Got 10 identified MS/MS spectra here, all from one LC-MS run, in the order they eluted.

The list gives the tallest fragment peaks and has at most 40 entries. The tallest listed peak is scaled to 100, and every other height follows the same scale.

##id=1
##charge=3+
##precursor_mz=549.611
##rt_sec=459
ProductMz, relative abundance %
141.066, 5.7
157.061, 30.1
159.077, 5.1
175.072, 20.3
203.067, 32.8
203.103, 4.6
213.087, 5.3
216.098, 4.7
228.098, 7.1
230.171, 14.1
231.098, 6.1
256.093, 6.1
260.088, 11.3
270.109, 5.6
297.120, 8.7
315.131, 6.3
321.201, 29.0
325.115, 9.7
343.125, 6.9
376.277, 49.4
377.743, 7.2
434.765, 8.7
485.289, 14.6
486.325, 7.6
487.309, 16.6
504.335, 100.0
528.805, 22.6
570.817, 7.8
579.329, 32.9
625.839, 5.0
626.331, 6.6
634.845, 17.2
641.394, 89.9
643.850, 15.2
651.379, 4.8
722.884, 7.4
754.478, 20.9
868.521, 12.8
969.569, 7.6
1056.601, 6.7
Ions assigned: y1 +K[TMT6plex] (376.277); y2 +Q (504.335); y3 +H (641.394); y3^2 (321.201); y4 +L (754.478); y4^2 (377.743); y5 +N (868.521); y5^2 (434.765); y6 +T (969.569); y6^2 (485.289); y7 +S (1056.601); y7^2 (528.805); y8^2 +T (579.329); y9^2 +E (643.850); y11^2 +GT (722.884); b2 +SD (203.067); b3 +G (260.088); y2-H2O (486.325); y2-NH3 (487.309); y8-NH3^2 (570.817); y9-H2O^2 (634.845); b4-H2O (343.125); a2 (175.072); internal GT-H2O (141.066); internal GT (159.077); internal TE-CO (203.103); internal TE-H2O (213.087); internal TN (216.098); internal TE (231.098); tag ion (230.171)
Matches: {"SDGTETSTNLHQK[TMT6plex]": "confident, 99%"}
Mods: a TMT 6/10/11-plex tag on K13; Order taken from the database: S1-D2

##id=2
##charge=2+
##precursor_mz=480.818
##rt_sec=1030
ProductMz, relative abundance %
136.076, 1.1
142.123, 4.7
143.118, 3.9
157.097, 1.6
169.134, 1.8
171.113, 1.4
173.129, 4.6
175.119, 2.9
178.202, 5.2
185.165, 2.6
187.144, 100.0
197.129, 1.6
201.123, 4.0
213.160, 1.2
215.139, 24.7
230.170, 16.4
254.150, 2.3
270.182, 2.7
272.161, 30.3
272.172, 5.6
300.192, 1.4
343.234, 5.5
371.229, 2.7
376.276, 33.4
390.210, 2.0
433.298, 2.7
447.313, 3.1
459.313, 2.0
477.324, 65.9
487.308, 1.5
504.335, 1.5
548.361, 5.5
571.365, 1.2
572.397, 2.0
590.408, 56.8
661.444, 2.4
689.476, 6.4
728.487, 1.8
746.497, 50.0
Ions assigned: y1 +K[TMT6plex] (376.276); y2 +T (477.324); y3 +I (590.408); y4 +V (689.476); y5 +G (746.497); b2 +TI (215.139); b3 +G (272.161); b4 +V (371.229); y2-H2O (459.313); y3-H2O (572.397); y5-H2O (728.487); b2-H2O (197.129); b3-H2O (254.150); a2 (187.144); a4 (343.234); internal IG-CO (143.118); internal GV (157.097); internal IG (171.113); internal VI-CO (185.165); internal VI (213.160); internal IGV (270.182); tag ion (230.170)
Matches: {"TIGVITK[TMT6plex]": "fairly confident, 95%"}
Mods: a TMT 6/10/11-plex tag on K7; Order taken from the database: T1-I2

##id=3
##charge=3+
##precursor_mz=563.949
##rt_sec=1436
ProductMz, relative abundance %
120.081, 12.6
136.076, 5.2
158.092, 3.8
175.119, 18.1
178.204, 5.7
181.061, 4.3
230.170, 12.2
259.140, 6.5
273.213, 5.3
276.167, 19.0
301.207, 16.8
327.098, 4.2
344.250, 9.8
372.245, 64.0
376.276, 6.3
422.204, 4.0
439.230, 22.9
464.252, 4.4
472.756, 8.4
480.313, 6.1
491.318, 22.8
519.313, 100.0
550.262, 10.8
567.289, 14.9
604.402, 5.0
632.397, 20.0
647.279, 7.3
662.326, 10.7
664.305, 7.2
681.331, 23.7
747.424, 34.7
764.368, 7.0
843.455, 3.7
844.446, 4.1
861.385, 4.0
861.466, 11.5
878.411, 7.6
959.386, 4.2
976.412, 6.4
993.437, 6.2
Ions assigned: y1 +R (175.119); y2 +T (276.167); y3 +Y (439.230); y4 +Q (567.289); y5 +N (681.331); b1 +[TMT6plex]-A (301.207); b2 +A (372.245); b3 +F (519.313); b4 +I (632.397); b5 +D (747.424); b6 +N (861.466); y1-NH3 (158.092); y2-NH3 (259.140); y3-NH3 (422.204); y4-NH3 (550.262); y5-NH3 (664.305); y6-CH4SO (764.368); y7-CH4SO (878.411); y8-CH4SO (993.437); b6-H2O (843.455); b6-NH3 (844.446); a1 (273.213); a2 (344.250); a3 (491.318); a4 (604.402); F immonium (120.081); Y immonium (136.076); tag ion (230.170)
Matches: {"[TMT6plex]-AAFIDNM[Oxidation]NQYTR as its M+1 isotope": "confident, 99%"}
Mods: a TMT 6/10/11-plex tag on the N-terminus and oxidation on M7; Order taken from the database: none

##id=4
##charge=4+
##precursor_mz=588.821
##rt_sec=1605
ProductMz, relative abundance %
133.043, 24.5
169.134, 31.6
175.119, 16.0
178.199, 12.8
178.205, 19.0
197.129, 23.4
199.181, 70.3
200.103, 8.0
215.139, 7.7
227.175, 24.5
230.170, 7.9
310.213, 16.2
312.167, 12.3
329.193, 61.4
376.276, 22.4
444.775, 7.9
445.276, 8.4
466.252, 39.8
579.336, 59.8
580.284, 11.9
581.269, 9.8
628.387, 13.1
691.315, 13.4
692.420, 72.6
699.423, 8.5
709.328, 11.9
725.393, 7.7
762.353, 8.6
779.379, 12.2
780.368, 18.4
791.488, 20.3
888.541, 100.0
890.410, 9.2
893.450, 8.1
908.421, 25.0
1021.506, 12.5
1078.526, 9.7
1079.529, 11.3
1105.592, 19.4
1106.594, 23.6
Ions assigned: y1 +R (175.119); y3 +PG (329.193); y4 +H (466.252); y5 +I (579.336); y6 +I (692.420); y7 +V (791.488); y8 +P (888.541); y8^2 (444.775); y10 +GC[Carbamidomethyl] (1105.592); b2 +IL (227.175); y3-NH3 (312.167); a2 (199.181); internal PV-CO (169.134); internal PV (197.129); internal AQ (200.103); internal PVI (310.213); C(cam) immonium (133.043); y8^2 isotope (445.276); y10 isotope (1106.594)
Matches: {"ILEATAHAQAQLGC[Carbamidomethyl]PVIIHPGR": "fairly confident, 90%"}
Mods: carbamidomethylation on C14; Order taken from the database: E3-L12, G13-C14, P20-G21

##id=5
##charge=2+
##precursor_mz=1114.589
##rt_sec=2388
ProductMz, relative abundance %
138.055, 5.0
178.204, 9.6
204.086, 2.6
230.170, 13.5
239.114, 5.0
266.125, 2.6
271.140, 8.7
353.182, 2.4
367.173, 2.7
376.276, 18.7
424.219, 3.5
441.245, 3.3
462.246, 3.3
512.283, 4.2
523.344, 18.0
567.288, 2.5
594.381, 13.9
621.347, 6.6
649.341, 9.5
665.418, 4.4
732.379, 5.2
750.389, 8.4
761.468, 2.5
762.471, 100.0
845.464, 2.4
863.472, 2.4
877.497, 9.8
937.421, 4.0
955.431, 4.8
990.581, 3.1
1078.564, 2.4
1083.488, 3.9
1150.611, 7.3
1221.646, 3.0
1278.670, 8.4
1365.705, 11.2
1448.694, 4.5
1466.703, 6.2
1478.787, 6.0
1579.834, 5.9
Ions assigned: y1 +K[TMT6plex] (376.276); y2 +F (523.344); y3 +A (594.381); y4 +A (665.418); y5 +P (762.471); y6 +D (877.497); y7 +L (990.581); y8 +C[Carbamidomethyl] (1150.611); y9 +A (1221.646); y10 +G (1278.670); y11 +S (1365.705); y12 +L (1478.787); y13 +T (1579.834); b3 +AAQ (271.140); b5 +IG (441.245); b6 +A (512.283); b7 +H (649.341); b8 +T (750.389); b9 +L (863.472); b12 +SGA (1078.564); b15 +C[Carbamidomethyl]LD (1466.703); b5-NH3 (424.219); b8-H2O (732.379); b9-H2O (845.464); b15-H2O (1448.694); a7 (621.347); internal HT (239.114); internal GAH (266.125); internal GAHT (367.173); tag ion (230.170)
Matches: {"AAQIGAHTLSGAC[Carbamidomethyl]LDPAAFK[TMT6plex]": "confident, 99%"}
Mods: carbamidomethylation on C13 and a TMT 6/10/11-plex tag on K20; Order taken from the database: A1-Q3, I4-G5

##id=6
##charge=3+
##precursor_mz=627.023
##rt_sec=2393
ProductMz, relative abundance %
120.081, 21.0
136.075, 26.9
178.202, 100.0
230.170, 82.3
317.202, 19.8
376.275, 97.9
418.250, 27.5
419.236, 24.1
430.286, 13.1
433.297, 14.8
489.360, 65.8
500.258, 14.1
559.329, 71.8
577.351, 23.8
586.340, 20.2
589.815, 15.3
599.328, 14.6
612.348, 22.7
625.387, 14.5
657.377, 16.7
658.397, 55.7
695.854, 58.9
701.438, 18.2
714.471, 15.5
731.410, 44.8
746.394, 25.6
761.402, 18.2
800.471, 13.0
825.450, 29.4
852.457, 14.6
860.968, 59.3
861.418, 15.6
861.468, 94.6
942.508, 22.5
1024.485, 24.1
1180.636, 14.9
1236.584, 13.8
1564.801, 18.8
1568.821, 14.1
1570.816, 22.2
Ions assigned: y1 +K[TMT6plex] (376.275); y2 +I (489.360); y4 +PD (701.438); y8 (1180.636); y11^2 +PAI (731.410); b1 +[TMT6plex]-S (317.202); b2 +T (418.250); b4 +PA (586.340); b6 +IT (800.471); tag ion (230.170)
Matches: {"[TMT6plex]-STPAITLENPDIK[TMT6plex] + a sodium ion in place of a proton (+21.982 Da) (site open)": "fairly confident, 90%"}

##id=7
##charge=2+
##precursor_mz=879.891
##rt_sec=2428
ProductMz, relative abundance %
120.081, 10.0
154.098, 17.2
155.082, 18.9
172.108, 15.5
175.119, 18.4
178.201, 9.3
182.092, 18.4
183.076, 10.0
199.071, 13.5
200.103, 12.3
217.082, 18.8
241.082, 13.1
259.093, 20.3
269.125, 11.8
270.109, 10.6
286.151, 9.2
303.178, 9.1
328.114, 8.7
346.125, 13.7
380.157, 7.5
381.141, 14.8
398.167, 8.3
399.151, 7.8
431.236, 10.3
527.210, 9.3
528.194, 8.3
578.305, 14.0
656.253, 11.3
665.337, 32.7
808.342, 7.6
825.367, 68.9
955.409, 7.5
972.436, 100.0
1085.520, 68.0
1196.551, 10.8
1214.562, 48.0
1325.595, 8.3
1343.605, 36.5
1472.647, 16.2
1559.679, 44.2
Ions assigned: y1 +R (175.119); y2 +Q (303.178); y3 +Q (431.236); y4 +F (578.305); y5 +S (665.337); y6 +C[Carbamidomethyl] (825.367); y7 +F (972.436); y8 +L (1085.520); y9 +E (1214.562); y10 +E (1343.605); y11 +E (1472.647); y12 +S (1559.679); b2 +QA (200.103); y2-NH3 (286.151); y6-NH3 (808.342); y7-NH3 (955.409); y9-H2O (1196.551); y10-H2O (1325.595); b2-H2O (182.092); b2-NH3 (183.076); b3-H2O (269.125); b3-NH3 (270.109); b4-H2O (398.167); b4-NH3 (399.151); b5-H2O (527.210); b5-NH3 (528.194); b6-H2O (656.253); a2 (172.108); internal SE-H2O (199.071); internal SE (217.082); internal EE-H2O (241.082); internal EE (259.093); internal SEE-H2O (328.114); internal SEE (346.125); F immonium (120.081)
Matches: {"QASEEELFC[Carbamidomethyl]SFQQR": "confident, 99%"}
Mods: carbamidomethylation on C9; Order taken from the database: Q1-A2

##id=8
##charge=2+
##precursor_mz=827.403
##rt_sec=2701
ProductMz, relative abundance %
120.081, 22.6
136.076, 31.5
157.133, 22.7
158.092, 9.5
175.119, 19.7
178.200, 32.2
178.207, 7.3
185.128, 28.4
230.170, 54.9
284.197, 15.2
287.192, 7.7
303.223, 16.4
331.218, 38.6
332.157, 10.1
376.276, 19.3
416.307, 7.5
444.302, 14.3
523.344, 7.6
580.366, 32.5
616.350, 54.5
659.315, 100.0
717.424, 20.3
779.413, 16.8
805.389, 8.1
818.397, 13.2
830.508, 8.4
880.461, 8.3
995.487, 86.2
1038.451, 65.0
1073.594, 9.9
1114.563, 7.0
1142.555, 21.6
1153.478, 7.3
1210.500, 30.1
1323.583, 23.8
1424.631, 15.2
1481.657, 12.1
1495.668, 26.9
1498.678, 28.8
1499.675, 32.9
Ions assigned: y1 +R (175.119); y5 (659.315); y8 +YTD (1038.451); y9 +D (1153.478); y10 +G (1210.500); y11 +I (1323.583); b1 +[TMT6plex]-T (331.218); b2 +I (444.302); b4 +GD (616.350); b5 +Y (779.413); b6 +T (880.461); b7 +D (995.487); b8 +F (1142.555); y1-NH3 (158.092); y3-NH3 (332.157); a1 (303.223); a2 (416.307); a8 (1114.563); parent-H2O^2 (818.397); F immonium (120.081); Y immonium (136.076); tag ion (230.170)
Matches: {"[TMT6plex]-TIGDYTDFYSSR": "confident, 99%"}
Mods: a TMT 6/10/11-plex tag on the N-terminus; Order taken from the database: Y9-S11

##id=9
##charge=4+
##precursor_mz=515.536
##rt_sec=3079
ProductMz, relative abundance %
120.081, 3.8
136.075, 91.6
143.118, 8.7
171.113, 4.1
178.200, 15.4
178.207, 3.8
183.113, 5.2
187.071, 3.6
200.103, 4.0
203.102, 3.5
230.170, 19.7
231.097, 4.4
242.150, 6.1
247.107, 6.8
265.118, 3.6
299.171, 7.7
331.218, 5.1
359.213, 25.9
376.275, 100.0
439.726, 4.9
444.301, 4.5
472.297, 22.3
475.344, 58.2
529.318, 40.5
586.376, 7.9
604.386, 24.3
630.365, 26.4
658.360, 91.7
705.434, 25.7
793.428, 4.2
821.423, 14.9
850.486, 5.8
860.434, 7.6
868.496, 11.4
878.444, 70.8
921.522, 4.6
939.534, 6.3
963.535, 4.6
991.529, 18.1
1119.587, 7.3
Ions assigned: y1 +K[TMT6plex] (376.275); y2 +V (475.344); y3 +E (604.386); y4 +T (705.434); y5 +Y (868.496); y6 +A (939.534); b1 +[TMT6plex]-E (359.213); b2 +L (472.297); b3 +G (529.318); b4 +E (658.360); b5 +Y (821.423); b6 +G (878.444); b7 +L (991.529); b8 +Q (1119.587); y3-H2O (586.376); y5-H2O (850.486); y6-H2O (921.522); b6-H2O (860.434); a1 (331.218); a2 (444.301); a4 (630.365); a5 (793.428); a7 (963.535); internal LG-CO (143.118); internal LG (171.113); internal GE (187.071); internal QA (200.103); internal TE-CO (203.102); internal TE (231.097); internal LQ (242.150); internal YT-H2O (247.107); internal YT (265.118); internal GLQ (299.171); Y immonium (136.075); tag ion (230.170)
Matches: {"[TMT6plex]-ELGEYGLQAYTEVK[TMT6plex] as its M+1 isotope": "confident, 99%"}
Mods: a TMT 6/10/11-plex tag on the N-terminus and a TMT 6/10/11-plex tag on K14; Order taken from the database: none

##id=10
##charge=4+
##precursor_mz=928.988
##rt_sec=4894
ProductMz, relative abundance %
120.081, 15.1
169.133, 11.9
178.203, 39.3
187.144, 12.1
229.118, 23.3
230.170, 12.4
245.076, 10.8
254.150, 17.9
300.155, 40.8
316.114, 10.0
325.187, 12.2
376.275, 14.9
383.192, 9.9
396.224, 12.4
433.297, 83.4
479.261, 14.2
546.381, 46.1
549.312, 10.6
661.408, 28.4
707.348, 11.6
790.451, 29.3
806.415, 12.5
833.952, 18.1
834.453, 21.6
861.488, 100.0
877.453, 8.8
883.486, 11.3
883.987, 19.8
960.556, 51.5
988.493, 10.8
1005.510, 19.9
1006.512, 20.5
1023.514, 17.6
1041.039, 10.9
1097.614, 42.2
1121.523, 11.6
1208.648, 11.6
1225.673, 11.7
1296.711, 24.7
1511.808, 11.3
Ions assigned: y1 +K[TMT6plex] (376.275); y2 +G (433.297); y3 +L (546.381); y4 +D (661.408); y5 +E (790.451); y6 +A (861.488); y7 +V (960.556); y8 +H (1097.614); y8^2 (549.312); y9 +Q (1225.673); y10 +A (1296.711); y14^2 (833.952); y15^2 +V (883.486); y18^2 +ADE (1041.039); b2 +LD (229.118); b3 +A (300.155); b10 (1023.514); y9-NH3 (1208.648); internal DE (245.076); internal PVG (254.150); internal ADE (316.114); internal PVGA (325.187); internal PVGAA (396.224); F immonium (120.081); tag ion (230.170); y14^2 isotope (834.453); y15^2 isotope (883.987)
Matches: {"LDALTTGFGFPVGAATLADEVGVDVAQHVAEDLGK[TMT6plex]": "confident, 99%"}
Mods: a TMT 6/10/11-plex tag on K35; Order taken from the database: L1-D2, L4-F10, P11-L17, A18-E20, G22-V25

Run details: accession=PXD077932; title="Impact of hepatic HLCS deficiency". The sample analysed here came from Mus musculus. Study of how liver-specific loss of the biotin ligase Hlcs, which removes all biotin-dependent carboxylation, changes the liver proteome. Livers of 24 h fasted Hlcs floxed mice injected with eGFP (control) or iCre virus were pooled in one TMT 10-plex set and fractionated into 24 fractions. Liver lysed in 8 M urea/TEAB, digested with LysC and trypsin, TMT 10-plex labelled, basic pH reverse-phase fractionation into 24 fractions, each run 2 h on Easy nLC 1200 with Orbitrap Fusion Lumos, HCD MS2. The proteins underwent trypsin digestion. Instrument used: Orbitrap Fusion Lumos. Fragmentation used: HCD.